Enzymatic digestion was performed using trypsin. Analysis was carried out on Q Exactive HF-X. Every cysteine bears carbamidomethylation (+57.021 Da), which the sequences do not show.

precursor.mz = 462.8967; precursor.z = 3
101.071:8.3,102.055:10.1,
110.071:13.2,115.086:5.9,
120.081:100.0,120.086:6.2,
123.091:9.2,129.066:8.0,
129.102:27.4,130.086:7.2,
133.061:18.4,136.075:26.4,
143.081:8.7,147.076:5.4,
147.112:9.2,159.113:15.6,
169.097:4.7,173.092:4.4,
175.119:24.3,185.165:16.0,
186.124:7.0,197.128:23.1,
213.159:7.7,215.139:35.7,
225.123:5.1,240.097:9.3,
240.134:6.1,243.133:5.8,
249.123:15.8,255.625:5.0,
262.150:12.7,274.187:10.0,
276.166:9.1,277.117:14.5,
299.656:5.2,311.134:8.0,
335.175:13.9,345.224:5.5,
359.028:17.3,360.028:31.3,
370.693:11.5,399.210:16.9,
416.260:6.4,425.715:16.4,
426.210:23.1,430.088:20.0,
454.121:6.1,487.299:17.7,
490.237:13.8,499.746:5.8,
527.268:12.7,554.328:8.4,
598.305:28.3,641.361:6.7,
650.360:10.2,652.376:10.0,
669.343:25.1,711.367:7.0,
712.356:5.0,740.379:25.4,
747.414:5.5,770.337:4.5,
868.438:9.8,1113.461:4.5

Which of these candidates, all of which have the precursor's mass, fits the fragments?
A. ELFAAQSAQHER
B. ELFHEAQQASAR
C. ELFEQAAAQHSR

Answer: C
b and y ions matched: 2 for A, 3 for B and 12 for C.

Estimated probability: 0.99
Marked peaks: 120.081 immonium F; 215.139 a2; 598.305 y5; 740.379 y7; 669.343 y6; 175.119 y1; 426.210 y8-NH3²⁺; 399.210 y3; 425.715 y8-H2O²⁺; 249.123 int FE-CO; 277.117 int FE; 335.175 y6²⁺; 490.237 y9-H2O²⁺; 110.071 immonium H; 262.150 y2; 527.268 y4; 370.693 y7²⁺; 102.055 a1; 868.438 y8; 143.081 int AA; 101.071 immonium Q; 115.086 int AA-CO; 243.133 b2; 299.656 y5²⁺; 225.123 b2-H2O; 255.625 y4-NH3²⁺